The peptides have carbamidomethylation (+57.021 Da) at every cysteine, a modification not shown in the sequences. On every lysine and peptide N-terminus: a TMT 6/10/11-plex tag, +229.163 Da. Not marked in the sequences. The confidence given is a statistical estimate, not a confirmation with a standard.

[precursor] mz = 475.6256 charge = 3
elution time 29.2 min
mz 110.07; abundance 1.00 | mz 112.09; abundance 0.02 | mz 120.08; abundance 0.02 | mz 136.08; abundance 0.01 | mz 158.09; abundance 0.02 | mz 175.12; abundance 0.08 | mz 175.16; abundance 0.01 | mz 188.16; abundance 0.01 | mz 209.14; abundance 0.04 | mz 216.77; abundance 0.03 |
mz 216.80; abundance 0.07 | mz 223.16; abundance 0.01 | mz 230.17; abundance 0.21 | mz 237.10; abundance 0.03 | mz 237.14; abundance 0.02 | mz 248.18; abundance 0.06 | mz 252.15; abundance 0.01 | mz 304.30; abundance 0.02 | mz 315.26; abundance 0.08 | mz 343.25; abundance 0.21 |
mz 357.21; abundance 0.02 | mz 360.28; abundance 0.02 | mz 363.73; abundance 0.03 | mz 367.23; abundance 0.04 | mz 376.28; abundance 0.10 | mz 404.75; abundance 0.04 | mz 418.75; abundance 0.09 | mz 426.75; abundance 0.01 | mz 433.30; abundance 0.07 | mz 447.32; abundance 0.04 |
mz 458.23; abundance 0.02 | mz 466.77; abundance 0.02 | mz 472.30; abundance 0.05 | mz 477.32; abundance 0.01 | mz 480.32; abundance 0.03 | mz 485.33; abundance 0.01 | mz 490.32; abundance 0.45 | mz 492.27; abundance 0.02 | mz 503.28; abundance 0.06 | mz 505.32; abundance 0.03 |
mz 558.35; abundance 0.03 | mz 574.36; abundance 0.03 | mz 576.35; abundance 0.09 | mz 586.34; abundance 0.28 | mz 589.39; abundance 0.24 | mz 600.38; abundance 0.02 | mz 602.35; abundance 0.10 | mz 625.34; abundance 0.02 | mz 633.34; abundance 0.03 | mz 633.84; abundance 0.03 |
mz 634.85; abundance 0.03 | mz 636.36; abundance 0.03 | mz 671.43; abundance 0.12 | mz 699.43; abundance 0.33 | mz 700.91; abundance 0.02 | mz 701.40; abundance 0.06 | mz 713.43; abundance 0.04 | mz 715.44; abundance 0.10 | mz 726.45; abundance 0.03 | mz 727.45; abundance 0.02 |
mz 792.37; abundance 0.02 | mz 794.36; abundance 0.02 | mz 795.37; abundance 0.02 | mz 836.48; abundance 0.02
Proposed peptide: IENIHVGGK
Estimated probability: 0.99
Modifications: only the fixed ones; Chemical formula: C58[13C]8H111N15[15N]2O17; Monoisotopic mass: 1423.8553 Da; Share of listed intensity explained: 70%; Bond coverage: 8 of 8; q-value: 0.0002; From protein: AP-3 complex subunit beta (Ap3b1, A0ABK0LIE5); Location: 916-924
Identified fragments: y1 376.28, y2 433.30, y3 490.32, y4 589.39, y5 726.45, y5^2 363.73, b1 343.25, b2 472.30, b3 586.34, b4 699.43, b5 836.48, b5^2 418.75, a1 315.26, a3 558.35, a4 671.43, internal HV-CO 209.14, internal HV 237.14, immonium H 110.07, whole tag 230.17

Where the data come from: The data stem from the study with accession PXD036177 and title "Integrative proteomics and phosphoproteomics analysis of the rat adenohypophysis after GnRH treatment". Sample from Rattus norvegicus. Recorded for this sample: material: adenohypophysis; multiplexed conditions: negative control and GnRH (gonadorelin) treated. Cleaved with trypsin. The instrument in this experiment was Q Exactive HF; ions were fragmented by HCD.